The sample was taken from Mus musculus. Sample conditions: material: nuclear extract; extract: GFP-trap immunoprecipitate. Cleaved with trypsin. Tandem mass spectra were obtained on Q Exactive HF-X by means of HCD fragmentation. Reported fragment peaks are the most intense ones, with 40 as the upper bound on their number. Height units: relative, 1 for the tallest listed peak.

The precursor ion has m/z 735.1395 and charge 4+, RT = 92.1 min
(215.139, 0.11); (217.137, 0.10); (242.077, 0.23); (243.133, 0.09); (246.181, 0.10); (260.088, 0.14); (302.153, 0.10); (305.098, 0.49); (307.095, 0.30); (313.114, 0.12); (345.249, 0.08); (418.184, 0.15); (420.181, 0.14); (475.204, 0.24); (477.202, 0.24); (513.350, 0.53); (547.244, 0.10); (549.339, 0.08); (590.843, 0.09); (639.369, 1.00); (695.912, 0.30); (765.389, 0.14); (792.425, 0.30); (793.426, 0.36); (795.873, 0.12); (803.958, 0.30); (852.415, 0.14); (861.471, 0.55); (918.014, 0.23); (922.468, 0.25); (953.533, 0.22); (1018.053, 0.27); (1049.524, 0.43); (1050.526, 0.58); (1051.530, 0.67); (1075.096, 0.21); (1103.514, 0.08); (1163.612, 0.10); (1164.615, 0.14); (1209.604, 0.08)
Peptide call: DGSASGTTLLEALDCILPPTRPTDKPLR
Confidence in the match: fairly high, 90%
PTMs: none
Monoisotopic mass: 2936.5277 Da
Mass error: +0.4 ppm
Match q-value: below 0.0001
Order taken from the database: D1-S3, A4-L10, C15-I16, P19-D24, K25-R28
Fragment ions: TL internal at 215.139 | b3-H2O+ at 242.077 | LE internal at 243.133 | b3+ at 260.088 | b4-H2O+ at 313.114 | y4+ at 513.350 | y10++ at 590.843 | y11++ at 639.369 | y12++ at 695.912 | y14++ at 803.958 | y15++ at 861.471 | y16++ at 918.014 | y17++ at 953.533 | y18++ at 1018.053 | b12+ at 1103.514